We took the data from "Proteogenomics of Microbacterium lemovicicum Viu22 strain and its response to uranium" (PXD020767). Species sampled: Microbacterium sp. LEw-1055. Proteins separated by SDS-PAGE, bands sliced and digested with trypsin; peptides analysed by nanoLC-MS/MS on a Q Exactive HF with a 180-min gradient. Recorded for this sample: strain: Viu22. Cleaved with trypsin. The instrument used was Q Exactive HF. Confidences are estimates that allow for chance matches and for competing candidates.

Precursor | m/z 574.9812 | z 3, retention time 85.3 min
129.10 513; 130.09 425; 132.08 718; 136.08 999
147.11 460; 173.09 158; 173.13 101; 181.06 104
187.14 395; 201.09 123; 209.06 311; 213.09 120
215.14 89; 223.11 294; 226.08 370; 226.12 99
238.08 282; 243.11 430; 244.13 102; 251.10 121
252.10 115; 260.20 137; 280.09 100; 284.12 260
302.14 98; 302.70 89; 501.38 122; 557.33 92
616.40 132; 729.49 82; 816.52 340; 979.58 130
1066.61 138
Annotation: y1 147.11, y2 260.20, y3^2+ 187.14, y4 501.38, y5 616.40, y6 729.49, y7 816.52, y8 979.58, y9 1066.61, b2 243.11, y1-H2O 129.10, y1-NH3 130.09, b2-NH3 226.08, int. AE-CO 173.09, int. AE 201.09, int. TL 215.14, int. SY-CO 223.11, int. DK 244.13, int. SY 251.10, int. AET-H2O 284.12, int. AET 302.14, immonium Y 136.08
Call: NQAETLSYSIDKLIK
Estimated probability: 0.99
Modified residues: none
Calculated mass: 1721.9200 Da
Intensity explained: 74%
Backbone bonds with an ion: 10 of 14
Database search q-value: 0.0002
Order taken from the database: N1-Q2, A3-L6